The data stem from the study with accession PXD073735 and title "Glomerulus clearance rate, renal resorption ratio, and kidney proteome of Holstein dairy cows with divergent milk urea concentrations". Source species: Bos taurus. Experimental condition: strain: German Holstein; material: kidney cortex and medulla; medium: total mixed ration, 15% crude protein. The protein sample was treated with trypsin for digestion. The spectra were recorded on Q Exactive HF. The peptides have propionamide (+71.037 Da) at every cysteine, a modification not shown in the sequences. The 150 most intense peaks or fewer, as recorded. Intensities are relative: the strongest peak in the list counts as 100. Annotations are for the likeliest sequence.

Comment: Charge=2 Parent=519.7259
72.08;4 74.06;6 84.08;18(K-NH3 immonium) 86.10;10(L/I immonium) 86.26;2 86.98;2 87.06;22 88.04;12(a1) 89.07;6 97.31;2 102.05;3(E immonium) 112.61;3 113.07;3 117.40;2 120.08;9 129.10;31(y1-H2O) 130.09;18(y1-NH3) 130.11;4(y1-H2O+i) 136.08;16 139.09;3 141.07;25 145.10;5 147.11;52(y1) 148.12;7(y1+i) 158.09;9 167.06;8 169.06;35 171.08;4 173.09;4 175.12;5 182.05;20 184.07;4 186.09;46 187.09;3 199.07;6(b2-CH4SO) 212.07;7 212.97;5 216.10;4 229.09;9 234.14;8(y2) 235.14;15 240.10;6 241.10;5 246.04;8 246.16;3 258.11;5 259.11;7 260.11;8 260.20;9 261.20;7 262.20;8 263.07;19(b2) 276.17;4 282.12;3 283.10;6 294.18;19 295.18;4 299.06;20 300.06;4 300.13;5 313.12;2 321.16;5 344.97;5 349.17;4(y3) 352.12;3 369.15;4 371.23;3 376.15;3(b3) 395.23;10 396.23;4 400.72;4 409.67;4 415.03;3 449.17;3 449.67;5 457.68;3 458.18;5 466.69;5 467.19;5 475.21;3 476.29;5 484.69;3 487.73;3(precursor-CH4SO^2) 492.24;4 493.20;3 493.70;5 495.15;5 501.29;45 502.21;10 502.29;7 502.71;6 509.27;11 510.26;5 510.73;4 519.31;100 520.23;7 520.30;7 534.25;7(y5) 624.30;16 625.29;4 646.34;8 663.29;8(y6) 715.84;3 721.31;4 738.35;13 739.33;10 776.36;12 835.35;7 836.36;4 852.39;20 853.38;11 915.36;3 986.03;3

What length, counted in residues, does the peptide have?
9 residues long.

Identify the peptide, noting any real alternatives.
* DM(+15.99)LEGQDSK	0.99
Likely also present: ANNNDNTFK [z=2] - b2 186.09, y2 294.18, b3 300.13, y3 395.23, y4 509.27, y5 624.30, y6 738.35, y7 852.39